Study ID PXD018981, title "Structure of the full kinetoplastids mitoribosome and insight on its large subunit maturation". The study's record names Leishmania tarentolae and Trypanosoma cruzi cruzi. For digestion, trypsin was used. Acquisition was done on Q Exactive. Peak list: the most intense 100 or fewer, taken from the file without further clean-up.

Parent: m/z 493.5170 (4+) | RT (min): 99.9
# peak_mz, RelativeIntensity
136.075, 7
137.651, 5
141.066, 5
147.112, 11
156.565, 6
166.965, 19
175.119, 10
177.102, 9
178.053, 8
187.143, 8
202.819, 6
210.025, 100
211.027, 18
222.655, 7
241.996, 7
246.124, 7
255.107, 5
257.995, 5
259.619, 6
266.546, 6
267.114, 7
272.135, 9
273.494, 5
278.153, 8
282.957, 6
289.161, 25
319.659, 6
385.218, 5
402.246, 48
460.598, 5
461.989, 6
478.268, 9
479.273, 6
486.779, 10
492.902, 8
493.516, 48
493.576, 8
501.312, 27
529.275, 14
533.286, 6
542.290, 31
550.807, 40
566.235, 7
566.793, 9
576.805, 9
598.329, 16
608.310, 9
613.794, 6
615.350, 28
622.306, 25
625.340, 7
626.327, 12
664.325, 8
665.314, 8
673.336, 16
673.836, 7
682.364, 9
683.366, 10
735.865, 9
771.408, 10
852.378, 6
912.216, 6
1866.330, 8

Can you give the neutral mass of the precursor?
Neutral mass = 4 × (m/z − 1.00728) = 1970.039 Da.

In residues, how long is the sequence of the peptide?
16 residues long.

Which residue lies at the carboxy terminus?
That is arginine (R).

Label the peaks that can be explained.
175.12 -> y1 +R; 289.16 -> y2 +N; 402.25 -> y3 +I; 501.31 -> y4 +V; 615.35 -> y5 +N; 478.27 -> b8++; 542.29 -> b9++ +Q; 622.31 -> b10++ +C(+57.02); 735.87 -> b12++ +LN; 272.14 -> y2-NH3; 385.22 -> y3-NH3; 598.33 -> y5-NH3; 533.29 -> b9-H2O++; 613.79 -> b10-NH3++; 493.52 -> prec++++

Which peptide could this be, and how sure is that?
1. ADLKRLEEQC(+57.02)LNVINR	confident, 99%

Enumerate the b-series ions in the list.
b8, b9, b10 and b12.

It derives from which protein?
LysM domain-containing protein (C4B63_188g53, A0A2V2UPC4, Trypanosoma cruzi), residues 327 to 342; number of other genes with the same peptide: 2.

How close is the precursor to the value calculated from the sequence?
Calculated m/z 493.5165 implies an error of +1.1 ppm.

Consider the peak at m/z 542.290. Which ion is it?
m/z: 542.290 | Ion: b9++ | Description: the first 9 residues (ADLKRLEEQ), charge 2+